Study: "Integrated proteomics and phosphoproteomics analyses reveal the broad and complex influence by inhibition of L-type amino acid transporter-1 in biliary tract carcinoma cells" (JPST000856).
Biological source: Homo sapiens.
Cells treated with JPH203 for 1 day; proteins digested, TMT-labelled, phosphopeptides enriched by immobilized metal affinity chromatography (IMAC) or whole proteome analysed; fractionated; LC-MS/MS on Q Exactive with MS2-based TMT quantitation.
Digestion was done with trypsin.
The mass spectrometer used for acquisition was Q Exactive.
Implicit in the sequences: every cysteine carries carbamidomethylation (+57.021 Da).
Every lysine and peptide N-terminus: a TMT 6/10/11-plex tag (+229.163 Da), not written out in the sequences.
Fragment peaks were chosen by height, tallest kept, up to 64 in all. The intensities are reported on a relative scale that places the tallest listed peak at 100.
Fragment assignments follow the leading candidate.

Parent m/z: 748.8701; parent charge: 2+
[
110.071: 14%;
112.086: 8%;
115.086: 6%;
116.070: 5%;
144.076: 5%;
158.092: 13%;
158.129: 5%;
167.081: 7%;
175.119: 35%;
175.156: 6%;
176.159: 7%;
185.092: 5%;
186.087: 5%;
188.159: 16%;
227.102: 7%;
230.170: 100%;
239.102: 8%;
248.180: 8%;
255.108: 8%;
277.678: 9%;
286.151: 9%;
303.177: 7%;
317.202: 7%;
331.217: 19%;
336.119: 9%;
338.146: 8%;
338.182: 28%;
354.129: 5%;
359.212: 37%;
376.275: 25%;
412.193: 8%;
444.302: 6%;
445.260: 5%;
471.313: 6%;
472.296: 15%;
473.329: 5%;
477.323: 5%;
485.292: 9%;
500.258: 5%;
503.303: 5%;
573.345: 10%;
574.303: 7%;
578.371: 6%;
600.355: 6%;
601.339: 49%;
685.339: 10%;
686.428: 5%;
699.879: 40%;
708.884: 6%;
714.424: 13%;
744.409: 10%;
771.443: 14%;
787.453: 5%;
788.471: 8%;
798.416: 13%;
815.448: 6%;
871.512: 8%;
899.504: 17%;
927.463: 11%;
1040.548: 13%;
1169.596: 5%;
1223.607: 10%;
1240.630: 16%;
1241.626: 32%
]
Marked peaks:
  112.086 immonium R-NH3
  158.092 y1-NH3+
  175.119 y1+
  186.087 internal GQ
  230.170 intact tag
  286.151 y2-NH3+
  303.177 y2+
  331.217 a1+
  359.212 b1+
  444.302 a2+
  472.296 b2+
  500.258 y5-H3PO4+
  573.345 a3+
  601.339 b3+
  685.339 y7-H3PO4+
  686.428 a4+
  699.879 precursor-H3PO4++
  714.424 b4+
  771.443 b5+
  798.416 y8-H3PO4+
  871.512 a6+
  899.504 b6+
  927.463 y9-H3PO4+
  1040.548 y10-H3PO4+
ID: ELEIGQAGS(+79.97)QR, firm
Modified residues: phosphorylation on S9
Molecular formula: C56[13C]4H103N17[15N]O24P
Precursor error: +1.4 ppm
Share of listed intensity explained: 56%
Bond coverage: 8 of 10
From protein: Condensin complex subunit 1 (NCAPD2, Q15021)
Observed mass: 1495.726 Da
Residues the ladder does not order: A7-S9